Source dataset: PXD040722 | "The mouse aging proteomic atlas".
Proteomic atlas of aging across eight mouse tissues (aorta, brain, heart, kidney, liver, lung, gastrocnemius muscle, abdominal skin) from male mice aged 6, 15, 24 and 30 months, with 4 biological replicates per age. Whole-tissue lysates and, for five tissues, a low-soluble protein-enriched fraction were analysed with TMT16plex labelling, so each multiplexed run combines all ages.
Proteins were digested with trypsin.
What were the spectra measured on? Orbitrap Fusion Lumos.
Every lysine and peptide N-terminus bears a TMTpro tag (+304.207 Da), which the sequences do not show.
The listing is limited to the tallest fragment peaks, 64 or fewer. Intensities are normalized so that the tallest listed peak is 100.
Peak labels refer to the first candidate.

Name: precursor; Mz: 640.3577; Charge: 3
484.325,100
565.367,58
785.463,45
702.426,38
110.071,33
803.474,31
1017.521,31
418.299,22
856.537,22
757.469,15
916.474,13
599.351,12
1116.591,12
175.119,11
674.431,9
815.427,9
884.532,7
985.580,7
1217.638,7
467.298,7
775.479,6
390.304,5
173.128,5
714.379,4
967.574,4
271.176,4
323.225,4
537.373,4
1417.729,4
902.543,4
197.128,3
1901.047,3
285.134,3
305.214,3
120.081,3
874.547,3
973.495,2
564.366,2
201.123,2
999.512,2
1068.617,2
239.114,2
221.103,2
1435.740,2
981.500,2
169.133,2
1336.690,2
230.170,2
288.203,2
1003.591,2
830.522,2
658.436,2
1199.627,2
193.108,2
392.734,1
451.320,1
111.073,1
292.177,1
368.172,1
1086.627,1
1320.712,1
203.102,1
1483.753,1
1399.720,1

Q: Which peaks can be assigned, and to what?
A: 175.119 (y1); 288.203 (y2); 484.325 (y4); 599.351 (y5); 714.379 (y6); 815.427 (y7); 916.474 (y8); 1017.521 (y9); 1116.591 (y10); 1217.638 (y11); 418.299 (b1); 565.367 (b2); 702.426 (b3); 803.474 (b4); 902.543 (b5); 1003.591 (b6); 1320.712 (b9); 1435.740 (b10); 271.176 (y2-NH3); 467.298 (y4-NH3); 999.512 (y9-H2O); 1199.627 (y11-H2O); 1336.690 (y12-H2O); 1483.753 (y13-H2O); 785.463 (b4-H2O); 884.532 (b5-H2O); 985.580 (b6-H2O); 1086.627 (b7-H2O); 1417.729 (b10-H2O); 390.304 (a1); 537.373 (a2); 674.431 (a3); 775.479 (a4); 874.547 (a5); 169.133 (int(PV-CO)); 173.128 (int(TV-CO)); 197.128 (int(PV)); 201.123 (int(TV)); 203.102 (int(TT)); 221.103 (int(HT-H2O)); 239.114 (int(HT)); 285.134 (int(FH)); 110.071 (imm(H)); 120.081 (imm(F)); 305.214 (intact tag); 111.073 (imm(H) isotope)

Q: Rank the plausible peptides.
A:
  IFHTVTTTDDPVIR (confidence 99%)

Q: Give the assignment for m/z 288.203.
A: The peak at m/z 288.203 is y2: the last 2 residues (IR), charge 1+.

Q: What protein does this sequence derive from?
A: Eukaryotic translation initiation factor 3 subunit D (Eif3d, O70194), residues 223 to 236.

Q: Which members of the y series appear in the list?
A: y1, y2, y4, y5, y6, y7, y8, y9, y10 and y11.